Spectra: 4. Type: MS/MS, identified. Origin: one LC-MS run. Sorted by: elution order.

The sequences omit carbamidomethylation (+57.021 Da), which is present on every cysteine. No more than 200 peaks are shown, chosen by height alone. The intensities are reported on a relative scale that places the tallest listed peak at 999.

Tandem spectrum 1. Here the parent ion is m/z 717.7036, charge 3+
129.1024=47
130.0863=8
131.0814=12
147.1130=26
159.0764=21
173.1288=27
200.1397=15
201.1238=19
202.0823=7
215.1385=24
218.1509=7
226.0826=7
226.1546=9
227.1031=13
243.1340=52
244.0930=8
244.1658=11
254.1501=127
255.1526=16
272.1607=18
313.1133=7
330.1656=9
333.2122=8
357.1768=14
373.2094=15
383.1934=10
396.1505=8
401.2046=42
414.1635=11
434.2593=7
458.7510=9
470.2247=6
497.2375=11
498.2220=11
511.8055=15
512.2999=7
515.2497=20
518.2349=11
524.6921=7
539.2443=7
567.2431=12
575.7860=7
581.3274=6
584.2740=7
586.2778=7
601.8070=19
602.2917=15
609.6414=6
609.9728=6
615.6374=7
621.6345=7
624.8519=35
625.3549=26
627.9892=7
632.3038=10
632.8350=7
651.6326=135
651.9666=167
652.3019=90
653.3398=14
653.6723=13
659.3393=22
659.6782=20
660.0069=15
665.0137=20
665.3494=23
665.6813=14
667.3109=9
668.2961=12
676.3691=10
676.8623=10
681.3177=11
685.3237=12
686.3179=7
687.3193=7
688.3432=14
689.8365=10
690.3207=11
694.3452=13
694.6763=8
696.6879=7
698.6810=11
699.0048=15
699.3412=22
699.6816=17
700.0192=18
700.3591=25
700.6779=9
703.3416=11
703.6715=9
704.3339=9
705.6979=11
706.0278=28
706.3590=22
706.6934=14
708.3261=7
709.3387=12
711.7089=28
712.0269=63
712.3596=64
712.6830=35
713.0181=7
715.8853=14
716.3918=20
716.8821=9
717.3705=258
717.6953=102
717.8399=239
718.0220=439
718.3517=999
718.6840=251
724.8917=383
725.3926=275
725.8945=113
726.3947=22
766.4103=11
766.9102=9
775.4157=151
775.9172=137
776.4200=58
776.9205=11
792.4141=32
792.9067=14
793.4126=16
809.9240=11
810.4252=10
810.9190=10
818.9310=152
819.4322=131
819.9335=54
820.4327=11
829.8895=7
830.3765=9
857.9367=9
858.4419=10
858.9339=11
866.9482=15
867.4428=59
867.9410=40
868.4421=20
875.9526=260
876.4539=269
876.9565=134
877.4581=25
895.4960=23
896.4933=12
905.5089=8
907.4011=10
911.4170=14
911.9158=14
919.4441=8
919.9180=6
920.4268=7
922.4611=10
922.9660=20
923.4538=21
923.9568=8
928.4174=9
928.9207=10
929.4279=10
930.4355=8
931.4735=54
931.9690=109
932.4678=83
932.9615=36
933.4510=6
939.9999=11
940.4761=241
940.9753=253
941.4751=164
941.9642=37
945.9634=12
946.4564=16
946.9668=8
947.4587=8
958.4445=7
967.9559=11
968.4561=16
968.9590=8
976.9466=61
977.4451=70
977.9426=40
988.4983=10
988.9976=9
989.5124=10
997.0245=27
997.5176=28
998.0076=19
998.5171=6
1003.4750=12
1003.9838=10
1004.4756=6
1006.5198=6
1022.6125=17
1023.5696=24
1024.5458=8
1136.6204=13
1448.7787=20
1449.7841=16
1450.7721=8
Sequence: ASIENSTPSQLQGEKFTSVK
How sure: 0.99
Elemental formula: C92H151N25O34
Precursor mass error: +1.6 ppm
Explained intensity: 50%
Bond coverage: 13 of 19
Order not shown by the fragments: A1-S2, S9-Q10, L11-Q12, G13-K15, S18-V19
Fragment ions: y1-H2O at 129.1024, y1-NH3 at 130.0863, a2 at 131.0814, y1 at 147.1130, b2 at 159.0764, internal SI-CO at 173.1288, internal SI at 201.1238, internal NS at 202.0823, internal IE-CO at 215.1385, internal EN-H2O at 226.0826, internal IE at 243.1340, internal EN at 244.0930, a3 at 244.1658, b3-H2O at 254.1501, b3-H2O M+1 at 255.1526, b3 at 272.1607, internal SIE at 330.1656, y3 at 333.2122, internal IEN at 357.1768, a4 at 373.2094, b4-H2O at 383.1934, b4 at 401.2046, y4 at 434.2593, b5-H2O at 497.2375, b5-NH3 at 498.2220, b5 at 515.2497, y5 at 581.3274, b6-H2O at 584.2740, y18 3+ at 665.0137, y18 3+ M+1 at 665.3494, y18 3+ M+2 at 665.6813, y12 2+ at 676.3691, b7-H2O at 685.3237, p-NH3 3+ at 712.0269, p-NH3 3+ M+1 at 712.3596, y13-H2O 2+ at 715.8853, y13-H2O 2+ M+1 at 716.3918, y13 2+ at 724.8917, y13 2+ M+1 at 725.3926, y13 2+ M+2 at 725.8945, y13 2+ M+3 at 726.3947, y14-H2O 2+ at 766.4103, y14-H2O 2+ M+1 at 766.9102, y14 2+ at 775.4157, y14 2+ M+1 at 775.9172, y14 2+ M+2 at 776.4200, y14 2+ M+3 at 776.9205, y15-H2O 2+ at 809.9240, y15-H2O 2+ M+1 at 810.4252, y15 2+ at 818.9310, y15 2+ M+1 at 819.4322, y15 2+ M+2 at 819.9335, y15 2+ M+3 at 820.4327, y16-H2O 2+ at 866.9482, y16-NH3 2+ at 867.4428, y16-NH3 2+ M+1 at 867.9410, y16-NH3 2+ M+2 at 868.4421, y16 2+ at 875.9526, y16 2+ M+1 at 876.4539, y16 2+ M+2 at 876.9565, y16 2+ M+3 at 877.4581, y8 at 895.4960, y8 M+1 at 896.4933, y17-H2O 2+ at 931.4735, y17-NH3 2+ at 931.9690, y17-NH3 2+ M+1 at 932.4678, y17-NH3 2+ M+2 at 932.9615, y17 2+ at 940.4761, y17 2+ M+1 at 940.9753, y17 2+ M+2 at 941.4751, y18-NH3 2+ at 988.4983, y18-NH3 2+ M+1 at 988.9976, y18 2+ at 997.0245, y18 2+ M+1 at 997.5176, y9-NH3 at 1006.5198, y10 at 1136.6204, y13 at 1448.7787, y13 M+1 at 1449.7841

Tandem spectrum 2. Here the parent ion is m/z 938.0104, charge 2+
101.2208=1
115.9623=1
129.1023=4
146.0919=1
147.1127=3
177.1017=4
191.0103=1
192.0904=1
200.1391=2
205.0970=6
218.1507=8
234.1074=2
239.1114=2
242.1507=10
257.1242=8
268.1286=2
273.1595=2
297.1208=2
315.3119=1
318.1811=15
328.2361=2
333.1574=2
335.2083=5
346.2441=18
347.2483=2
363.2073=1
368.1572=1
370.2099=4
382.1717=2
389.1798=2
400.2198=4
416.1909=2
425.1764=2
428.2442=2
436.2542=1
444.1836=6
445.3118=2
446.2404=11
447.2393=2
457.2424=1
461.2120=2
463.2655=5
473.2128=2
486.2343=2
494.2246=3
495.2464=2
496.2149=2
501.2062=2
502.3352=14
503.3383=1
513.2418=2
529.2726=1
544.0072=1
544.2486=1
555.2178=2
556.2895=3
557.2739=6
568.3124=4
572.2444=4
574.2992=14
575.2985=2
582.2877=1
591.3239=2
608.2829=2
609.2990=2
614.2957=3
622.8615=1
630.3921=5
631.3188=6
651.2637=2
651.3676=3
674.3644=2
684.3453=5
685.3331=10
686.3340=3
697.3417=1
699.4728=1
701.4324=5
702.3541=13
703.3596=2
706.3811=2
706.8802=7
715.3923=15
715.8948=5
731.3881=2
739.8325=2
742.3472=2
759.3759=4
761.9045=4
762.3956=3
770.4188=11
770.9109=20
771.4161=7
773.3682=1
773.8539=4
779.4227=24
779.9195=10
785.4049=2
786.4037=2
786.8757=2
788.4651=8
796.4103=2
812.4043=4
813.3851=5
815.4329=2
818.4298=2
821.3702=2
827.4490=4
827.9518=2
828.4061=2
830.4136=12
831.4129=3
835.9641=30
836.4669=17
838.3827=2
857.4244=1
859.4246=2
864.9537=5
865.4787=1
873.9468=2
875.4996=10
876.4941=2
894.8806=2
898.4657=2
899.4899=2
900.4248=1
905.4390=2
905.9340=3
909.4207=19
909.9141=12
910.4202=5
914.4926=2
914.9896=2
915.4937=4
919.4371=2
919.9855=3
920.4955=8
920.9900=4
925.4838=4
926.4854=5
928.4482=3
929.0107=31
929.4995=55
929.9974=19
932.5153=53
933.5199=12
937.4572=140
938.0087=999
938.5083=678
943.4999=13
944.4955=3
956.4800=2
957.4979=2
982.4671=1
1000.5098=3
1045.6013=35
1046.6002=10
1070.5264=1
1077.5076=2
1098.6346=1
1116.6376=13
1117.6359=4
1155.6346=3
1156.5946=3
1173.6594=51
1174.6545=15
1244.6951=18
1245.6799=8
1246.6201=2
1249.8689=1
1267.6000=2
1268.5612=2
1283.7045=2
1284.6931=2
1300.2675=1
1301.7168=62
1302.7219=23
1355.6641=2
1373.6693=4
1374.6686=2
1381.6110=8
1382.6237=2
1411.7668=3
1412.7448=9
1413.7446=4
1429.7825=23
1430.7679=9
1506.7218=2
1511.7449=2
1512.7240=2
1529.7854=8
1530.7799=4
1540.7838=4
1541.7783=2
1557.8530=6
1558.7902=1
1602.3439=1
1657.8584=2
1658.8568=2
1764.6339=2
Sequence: GFLQQGAGALGSSAQGVKAK
How sure: 0.99
Elemental formula: C81H135N25O26
Precursor mass error: +2.8 ppm
Explained intensity: 87%
Bond coverage: 18 of 19
Order not shown by the fragments: G1-F2
Fragment ions: y1-H2O at 129.1023, y1 at 147.1127, a2 at 177.1017, y2-H2O at 200.1391, b2 at 205.0970, y2 at 218.1507, internal LQ at 242.1507, internal QQ at 257.1242, b3 at 318.1811, y3-H2O at 328.2361, y3 at 346.2441, y3 M+1 at 347.2483, internal LQQ at 370.2099, y4 at 445.3118, b4 at 446.2404, b4 M+1 at 447.2393, y5 at 502.3352, y5 M+1 at 503.3383, b5-H2O at 556.2895, b5-NH3 at 557.2739, b5 at 574.2992, b5 M+1 at 575.2985, b6-NH3 at 614.2957, y6 at 630.3921, b6 at 631.3188, y15 2+ at 651.3676, a7 at 674.3644, b7-H2O at 684.3453, b7-NH3 at 685.3331, b7-NH3 M+1 at 686.3340, y7 at 701.4324, b7 at 702.3541, b7 M+1 at 703.3596, y16-H2O 2+ at 706.3811, y16-NH3 2+ at 706.8802, y16 2+ at 715.3923, y16 2+ M+1 at 715.8948, a8 at 731.3881, b8-NH3 at 742.3472, b8 at 759.3759, y17-H2O 2+ at 770.4188, y17-NH3 2+ at 770.9109, y17-NH3 2+ M+1 at 771.4161, y17 2+ at 779.4227, y17 2+ M+1 at 779.9195, y8 at 788.4651, b9-H2O at 812.4043, b9-NH3 at 813.3851, y18-NH3 2+ at 827.4490, y18-NH3 2+ M+1 at 827.9518, b9 at 830.4136, b9 M+1 at 831.4129, y18 2+ at 835.9641, y18 2+ M+1 at 836.4669, b19 2+ at 864.9537, y9 at 875.4996, y10-H2O at 914.4926, y10-NH3 at 915.4937, b10-H2O at 925.4838, b10-NH3 at 926.4854, p-H2O 2+ at 929.0107, p-NH3 2+ at 929.4995, p-NH3 2+ M+1 at 929.9974, y10 at 932.5153, y10 M+1 at 933.5199, p 2+ at 938.0087, p 2+ M+1 at 938.5083, b10 at 943.4999, b10 M+1 at 944.4955, b11 at 1000.5098, y11 at 1045.6013, y11 M+1 at 1046.6002, b12-NH3 at 1070.5264, y12-H2O at 1098.6346, y12 at 1116.6376, y12 M+1 at 1117.6359, y13-H2O at 1155.6346, y13 at 1173.6594, y13 M+1 at 1174.6545, y14 at 1244.6951, y15-H2O at 1283.7045, y15 at 1301.7168, y15 M+1 at 1302.7219, b15-H2O at 1355.6641, b15 at 1373.6693, b15 M+1 at 1374.6686, y16-H2O at 1411.7668, y16-NH3 at 1412.7448, y16-NH3 M+1 at 1413.7446, y16 at 1429.7825, b17-H2O at 1511.7449, b17-NH3 at 1512.7240, b17 at 1529.7854, b17 M+1 at 1530.7799, y17 at 1557.8530, b18 at 1657.8584, b18 M+1 at 1658.8568

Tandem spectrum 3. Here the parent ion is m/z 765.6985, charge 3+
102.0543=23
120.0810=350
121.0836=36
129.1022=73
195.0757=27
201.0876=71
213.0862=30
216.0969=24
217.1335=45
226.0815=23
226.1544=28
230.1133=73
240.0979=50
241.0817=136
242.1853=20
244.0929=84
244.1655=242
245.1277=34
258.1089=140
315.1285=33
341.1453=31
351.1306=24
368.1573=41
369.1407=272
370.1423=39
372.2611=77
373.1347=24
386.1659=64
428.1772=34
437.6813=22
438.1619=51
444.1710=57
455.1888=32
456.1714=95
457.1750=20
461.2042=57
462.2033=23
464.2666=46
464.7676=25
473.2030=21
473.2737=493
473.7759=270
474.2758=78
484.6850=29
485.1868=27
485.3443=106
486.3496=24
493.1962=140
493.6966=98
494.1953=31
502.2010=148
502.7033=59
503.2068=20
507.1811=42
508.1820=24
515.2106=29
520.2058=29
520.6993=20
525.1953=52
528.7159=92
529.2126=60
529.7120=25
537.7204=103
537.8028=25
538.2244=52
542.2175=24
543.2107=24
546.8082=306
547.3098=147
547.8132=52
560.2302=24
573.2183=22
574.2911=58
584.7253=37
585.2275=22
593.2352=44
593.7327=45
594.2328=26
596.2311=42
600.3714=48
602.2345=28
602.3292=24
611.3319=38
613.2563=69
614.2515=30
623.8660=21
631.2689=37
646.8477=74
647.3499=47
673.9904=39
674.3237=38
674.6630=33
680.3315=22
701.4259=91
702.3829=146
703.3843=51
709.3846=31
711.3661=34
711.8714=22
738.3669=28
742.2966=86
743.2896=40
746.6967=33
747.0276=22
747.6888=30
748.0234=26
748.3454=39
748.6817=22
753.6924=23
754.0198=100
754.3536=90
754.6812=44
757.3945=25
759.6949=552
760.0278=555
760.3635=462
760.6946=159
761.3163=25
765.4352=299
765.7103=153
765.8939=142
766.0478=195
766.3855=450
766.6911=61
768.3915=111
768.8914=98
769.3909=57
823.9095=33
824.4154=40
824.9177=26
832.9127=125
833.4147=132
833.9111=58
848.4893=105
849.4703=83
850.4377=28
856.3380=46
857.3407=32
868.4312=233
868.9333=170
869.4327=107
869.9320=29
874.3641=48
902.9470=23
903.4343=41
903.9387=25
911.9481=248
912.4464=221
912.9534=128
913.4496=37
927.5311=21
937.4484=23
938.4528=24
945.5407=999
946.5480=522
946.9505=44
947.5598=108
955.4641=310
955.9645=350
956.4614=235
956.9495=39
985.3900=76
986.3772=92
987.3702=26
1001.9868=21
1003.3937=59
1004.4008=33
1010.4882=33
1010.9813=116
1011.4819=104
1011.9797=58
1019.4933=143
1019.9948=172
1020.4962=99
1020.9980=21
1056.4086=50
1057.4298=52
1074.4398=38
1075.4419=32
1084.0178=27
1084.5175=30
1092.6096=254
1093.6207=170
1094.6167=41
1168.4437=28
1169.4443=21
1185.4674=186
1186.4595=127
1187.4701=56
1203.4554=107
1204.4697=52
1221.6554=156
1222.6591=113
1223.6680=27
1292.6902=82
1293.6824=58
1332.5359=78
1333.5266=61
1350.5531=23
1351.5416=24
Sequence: QEQSSAENEAEFPFTDLKPK
How sure: 0.99
Elemental formula: C100H151N25O37
Precursor mass error: +1.5 ppm
Explained intensity: 75%
Bond coverage: 18 of 19
Order not shown by the fragments: P19-K20
Fragment ions: E immonium at 102.0543, F immonium at 120.0810, F immonium M+1 at 121.0836, y1-H2O at 129.1022, internal AE at 201.0876, internal QS at 216.0969, internal FP-CO at 217.1335, internal EN-H2O at 226.0815, y2-H2O at 226.1544, a2 at 230.1133, b2-H2O at 240.0979, b2-NH3 at 241.0817, internal LK at 242.1853, internal EN at 244.0929, y2 at 244.1655, internal FP at 245.1277, b2 at 258.1089, internal AEN at 315.1285, b3-H2O at 368.1573, b3-NH3 at 369.1407, b3-NH3 M+1 at 370.1423, y3 at 372.2611, internal ENE at 373.1347, b3 at 386.1659, internal AENE at 444.1710, b4-H2O at 455.1888, b4-NH3 at 456.1714, b4-NH3 M+1 at 457.1750, internal PFTD at 461.2042, internal PFTD M+1 at 462.2033, y8-H2O 2+ at 464.2666, y8-H2O 2+ M+1 at 464.7676, b4 at 473.2030, y8 2+ at 473.2737, y8 2+ M+1 at 473.7759, y8 2+ M+2 at 474.2758, y4 at 485.3443, y4 M+1 at 486.3496, y9-H2O 2+ at 537.8028, b5-H2O at 542.2175, b5-NH3 at 543.2107, y9 2+ at 546.8082, y9 2+ M+1 at 547.3098, y9 2+ M+2 at 547.8132, b5 at 560.2302, internal PFTDL at 574.2911, y5 at 600.3714, y10-H2O 2+ at 602.3292, y10 2+ at 611.3319, b6-H2O at 613.2563, b6 at 631.2689, y11 2+ at 646.8477, y11 2+ M+1 at 647.3499, y6 at 701.4259, internal PFTDLK at 702.3829, internal PFTDLK M+1 at 703.3843, y12 2+ at 711.3661, y12 2+ M+1 at 711.8714, b7-H2O at 742.2966, b7-NH3 at 743.2896, p-H2O 3+ at 759.6949, p-H2O 3+ M+1 at 760.0278, p-H2O 3+ M+2 at 760.3635, p-H2O 3+ M+3 at 760.6946, y13 2+ at 768.3915, y13 2+ M+1 at 768.8914, y13 2+ M+2 at 769.3909, y14-H2O 2+ at 823.9095, y14-H2O 2+ M+1 at 824.4154, y14-H2O 2+ M+2 at 824.9177, y14 2+ at 832.9127, y14 2+ M+1 at 833.4147, y14 2+ M+2 at 833.9111, y7 at 848.4893, b8-H2O at 856.3380, b8-H2O M+1 at 857.3407, y15 2+ at 868.4312, y15 2+ M+1 at 868.9333, y15 2+ M+2 at 869.4327, y15 2+ M+3 at 869.9320, y16-H2O 2+ at 902.9470, y16-NH3 2+ at 903.4343, y16-NH3 2+ M+1 at 903.9387, y16 2+ at 911.9481, y16 2+ M+1 at 912.4464, y16 2+ M+2 at 912.9534, y16 2+ M+3 at 913.4496, y8-H2O at 927.5311, y8 at 945.5407, y8 M+1 at 946.5480, y17-NH3 2+ at 946.9505, y8 M+2 at 947.5598, y17 2+ at 955.4641, y17 2+ M+1 at 955.9645, y17 2+ M+2 at 956.4614, b9-H2O at 985.3900, b9-NH3 at 986.3772, b9 at 1003.3937, b9 M+1 at 1004.4008, y18-H2O 2+ at 1010.4882, y18-NH3 2+ at 1010.9813, y18-NH3 2+ M+1 at 1011.4819, y18-NH3 2+ M+2 at 1011.9797, y18 2+ at 1019.4933, y18 2+ M+1 at 1019.9948, y18 2+ M+2 at 1020.4962, y18 2+ M+3 at 1020.9980, b10 at 1074.4398, b10 M+1 at 1075.4419, y19 2+ at 1084.0178, y19 2+ M+1 at 1084.5175, y9 at 1092.6096, y9 M+1 at 1093.6207, y9 M+2 at 1094.6167, b11-H2O at 1185.4674, y10 at 1221.6554, y10 M+1 at 1222.6591, y10 M+2 at 1223.6680, y11 at 1292.6902, y11 M+1 at 1293.6824, b12-H2O at 1332.5359, b12 at 1350.5531

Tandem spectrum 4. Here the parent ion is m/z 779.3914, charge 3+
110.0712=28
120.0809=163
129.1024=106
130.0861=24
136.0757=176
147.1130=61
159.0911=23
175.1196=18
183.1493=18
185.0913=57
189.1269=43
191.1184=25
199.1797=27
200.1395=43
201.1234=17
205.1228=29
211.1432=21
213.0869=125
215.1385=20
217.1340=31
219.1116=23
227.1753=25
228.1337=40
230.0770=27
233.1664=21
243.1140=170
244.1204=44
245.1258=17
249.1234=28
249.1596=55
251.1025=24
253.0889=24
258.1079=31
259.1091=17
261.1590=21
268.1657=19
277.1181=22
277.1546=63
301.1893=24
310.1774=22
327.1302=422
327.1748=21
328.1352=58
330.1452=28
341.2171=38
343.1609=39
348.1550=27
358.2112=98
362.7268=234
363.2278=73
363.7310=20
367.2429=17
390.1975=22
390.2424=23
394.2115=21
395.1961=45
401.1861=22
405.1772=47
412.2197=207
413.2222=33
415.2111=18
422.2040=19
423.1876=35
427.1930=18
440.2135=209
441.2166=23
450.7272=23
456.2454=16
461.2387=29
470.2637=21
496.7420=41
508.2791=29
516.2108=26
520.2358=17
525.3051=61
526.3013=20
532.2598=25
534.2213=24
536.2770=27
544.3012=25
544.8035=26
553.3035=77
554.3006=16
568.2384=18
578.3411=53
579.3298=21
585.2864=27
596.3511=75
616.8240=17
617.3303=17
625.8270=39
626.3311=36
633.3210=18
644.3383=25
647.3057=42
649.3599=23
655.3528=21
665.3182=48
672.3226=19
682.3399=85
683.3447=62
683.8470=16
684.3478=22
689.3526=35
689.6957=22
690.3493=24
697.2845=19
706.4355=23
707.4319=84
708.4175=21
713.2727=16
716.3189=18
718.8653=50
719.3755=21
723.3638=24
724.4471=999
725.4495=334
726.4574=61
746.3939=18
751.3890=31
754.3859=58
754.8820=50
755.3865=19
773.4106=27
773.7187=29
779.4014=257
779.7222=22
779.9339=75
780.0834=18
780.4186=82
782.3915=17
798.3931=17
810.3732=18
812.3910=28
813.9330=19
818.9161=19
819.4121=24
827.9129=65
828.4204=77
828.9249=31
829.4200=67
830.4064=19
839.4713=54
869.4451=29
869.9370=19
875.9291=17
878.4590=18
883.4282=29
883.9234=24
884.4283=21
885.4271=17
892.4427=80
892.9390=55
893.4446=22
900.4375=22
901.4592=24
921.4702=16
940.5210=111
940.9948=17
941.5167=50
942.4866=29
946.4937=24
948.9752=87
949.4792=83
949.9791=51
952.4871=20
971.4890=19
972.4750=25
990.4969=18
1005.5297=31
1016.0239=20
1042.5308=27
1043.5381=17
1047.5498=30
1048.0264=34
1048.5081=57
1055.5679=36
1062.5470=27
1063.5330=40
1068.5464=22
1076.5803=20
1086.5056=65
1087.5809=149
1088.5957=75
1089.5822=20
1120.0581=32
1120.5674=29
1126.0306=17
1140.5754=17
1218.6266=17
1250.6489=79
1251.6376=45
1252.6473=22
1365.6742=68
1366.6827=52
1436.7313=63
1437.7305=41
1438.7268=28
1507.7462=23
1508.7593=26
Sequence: PDNILEFAADYFTDPRLPNK
How sure: 0.99
Elemental formula: C107H158N26O33
Precursor mass error: +1.7 ppm
Explained intensity: 68%
Bond coverage: 17 of 19
Order not shown by the fragments: P15-L17
Fragment ions: F immonium at 120.0809, y1-H2O at 129.1024, y1-NH3 at 130.0861, Y immonium at 136.0757, y1 at 147.1130, internal LP-CO at 183.1493, a2 at 185.0913, internal FA-CO at 191.1184, internal IL-CO at 199.1797, internal NI-CO at 200.1395, internal LP at 211.1432, b2 at 213.0869, internal FA at 219.1116, internal IL at 227.1753, internal NI at 228.1337, internal DN at 230.0770, internal FT at 249.1234, internal AAD at 258.1079, internal EF-H2O at 259.1091, y2 at 261.1590, internal EF at 277.1181, b3 at 327.1302, b3 M+1 at 328.1352, internal EFA-H2O at 330.1452, internal NIL at 341.2171, internal DNI at 343.1609, internal EFA at 348.1550, y3 at 358.2112, y6 2+ at 362.7268, y6 2+ M+1 at 363.2278, y6 2+ M+2 at 363.7310, internal PRL at 367.2429, internal FAAD at 405.1772, a4 at 412.2197, a4 M+1 at 413.2222, b4-H2O at 422.2040, b4-NH3 at 423.1876, b4 at 440.2135, b4 M+1 at 441.2166, internal DNIL at 456.2454, internal LEFA at 461.2387, internal NILE at 470.2637, a5 at 525.3051, b5-NH3 at 536.2770, y9 2+ at 544.3012, y9 2+ M+1 at 544.8035, b5 at 553.3035, internal PRLPN at 578.3411, y10-H2O 2+ at 616.8240, y10-H2O 2+ M+1 at 617.3303, y10 2+ at 625.8270, y10 2+ M+1 at 626.3311, b6-NH3 at 665.3182, b6 at 682.3399, b6 M+1 at 683.3447, b6 M+2 at 684.3478, y6-NH3 at 707.4319, y12 2+ at 718.8653, y6 at 724.4471, y6 M+1 at 725.4495, y6 M+2 at 726.4574, y13 2+ at 754.3859, y13 2+ M+1 at 754.8820, y13 2+ M+2 at 755.3865, p-NH3 3+ at 773.7187, b7-NH3 at 812.3910, y14-H2O 2+ at 818.9161, y14-NH3 2+ at 819.4121, y14 2+ at 827.9129, y14 2+ M+1 at 828.4204, y14 2+ M+2 at 828.9249, y7 at 839.4713, b8-NH3 at 883.4282, b8-NH3 M+1 at 884.4283, b8-NH3 M+2 at 885.4271, y15 2+ at 892.4427, y15 2+ M+1 at 892.9390, y15 2+ M+2 at 893.4446, b8 at 900.4375, y8 at 940.5210, y8 M+1 at 941.5167, y16 2+ at 948.9752, y16 2+ M+1 at 949.4792, y16 2+ M+2 at 949.9791, b9 at 971.4890, y17 2+ at 1005.5297, y18 2+ at 1062.5470, b10 at 1086.5056, y9 at 1087.5809, y19 2+ at 1120.0581, y19 2+ M+1 at 1120.5674, y10 at 1250.6489, y11 at 1365.6742, y11 M+1 at 1366.6827, y12 at 1436.7313, y12 M+1 at 1437.7305, y12 M+2 at 1438.7268, y13 at 1507.7462, y13 M+1 at 1508.7593

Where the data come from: Recorded for this sample: run type: standard. Peptide fragmentation: HCD. Sample: chemically synthesised peptides.